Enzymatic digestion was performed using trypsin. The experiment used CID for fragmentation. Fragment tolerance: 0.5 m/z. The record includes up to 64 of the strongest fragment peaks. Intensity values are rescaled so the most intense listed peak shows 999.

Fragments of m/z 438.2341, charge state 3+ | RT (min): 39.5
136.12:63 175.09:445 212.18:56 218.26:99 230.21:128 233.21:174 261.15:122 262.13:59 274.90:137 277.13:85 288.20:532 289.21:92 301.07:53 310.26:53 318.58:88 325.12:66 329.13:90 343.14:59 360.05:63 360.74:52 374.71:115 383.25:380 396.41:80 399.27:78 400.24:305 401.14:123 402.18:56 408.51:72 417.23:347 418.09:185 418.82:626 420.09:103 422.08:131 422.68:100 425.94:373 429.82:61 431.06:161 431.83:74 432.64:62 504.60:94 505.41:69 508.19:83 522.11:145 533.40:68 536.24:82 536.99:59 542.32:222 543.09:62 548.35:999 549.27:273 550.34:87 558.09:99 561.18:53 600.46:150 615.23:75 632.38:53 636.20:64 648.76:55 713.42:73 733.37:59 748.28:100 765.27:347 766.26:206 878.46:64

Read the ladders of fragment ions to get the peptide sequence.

Since the precursor at m/z 438.2341 has charge 3+, its neutral mass is 1311.680 Da.

y-ion series, C-terminus onward, starting at 19.018 (water plus a proton):
y1 175.09: +156.07 = R
y2 288.20: +113.11 = L/I
y4 548.35: +260.15 = a gap (could be E + M, or F + L/I, or L/I + M(+15.99), or P + Y, in either order)
What is left from the last y ion to MH+: 764.34 = residues left unassigned

Starting from a proton (1.007), the b series reads from the N-terminus:
b2 230.21: +229.20 = a gap (could be D + N, or K/Q + T, in either order)
b4 522.11: +291.90 = a gap (could be E + Y, in either order)
b5 636.20: +114.09 = N
b6 765.27: +129.07 = E
b7 878.46: +113.19 = L/I
Difference between MH+ less water and the last b ion: 416.22 = residues left unassigned

The complement of y 288.20 lies 147.04 from b 878.46: F

These steps get as far as [gap 229.20][gap 291.90]NELFLR, leaving the gaps open. Each L may be isoleucine.

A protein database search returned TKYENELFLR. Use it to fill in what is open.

- TK: calculated 229.143, observed 229.20
- YE: calculated 292.106, observed 291.90
The whole peptide comes to 1311.682 Da, against 1311.680 measured.

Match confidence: confident
Fragment annotation:
y_1: 175.09
y_2: 288.20
y_3++: 218.26
y_4: 548.35
y_4++: 274.90
y_6++: 396.41
y_8++: 542.32
b_2: 230.21
b_4: 522.11
b_5: 636.20
b_5++: 318.58
b_6: 765.27
b_6++: 383.25
b_7: 878.46
y_3-H2O: 417.23
b_2-H2O: 212.18
b_6-NH3: 748.28
immonium Y: 136.12
y_4 M+1: 549.27
b_6 M+1: 766.26